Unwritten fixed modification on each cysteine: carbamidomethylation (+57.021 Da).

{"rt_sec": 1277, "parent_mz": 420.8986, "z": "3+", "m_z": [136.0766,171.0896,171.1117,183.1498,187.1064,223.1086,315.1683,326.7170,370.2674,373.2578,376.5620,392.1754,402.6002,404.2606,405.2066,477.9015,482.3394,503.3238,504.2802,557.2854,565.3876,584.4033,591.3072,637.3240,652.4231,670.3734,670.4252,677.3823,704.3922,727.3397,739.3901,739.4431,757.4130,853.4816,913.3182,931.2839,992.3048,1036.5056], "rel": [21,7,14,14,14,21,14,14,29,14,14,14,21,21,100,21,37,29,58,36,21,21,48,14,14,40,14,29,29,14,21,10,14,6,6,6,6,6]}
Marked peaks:
internal SV	187.1064
b3	315.1683
y3	405.2066
y4	504.2802
b5	557.2854
y5	591.3072
b6	670.3734
y6	704.3922
b7-H2O	739.3901
b7	757.4130
Peptide call: AKDIELSVTER
Est. probability: 99%
Calculated mass: 1259.6721 Da
Share of listed intensity explained: 45%
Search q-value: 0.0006
Taxon: Cicer arietinum
Measured neutral mass: 1259.674 Da

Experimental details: Organism: Cicer arietinum. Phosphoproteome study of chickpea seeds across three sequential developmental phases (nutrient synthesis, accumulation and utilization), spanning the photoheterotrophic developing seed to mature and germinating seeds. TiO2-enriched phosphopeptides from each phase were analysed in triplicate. Digested with trypsin. Tandem mass spectra were obtained on TripleTOF 6600.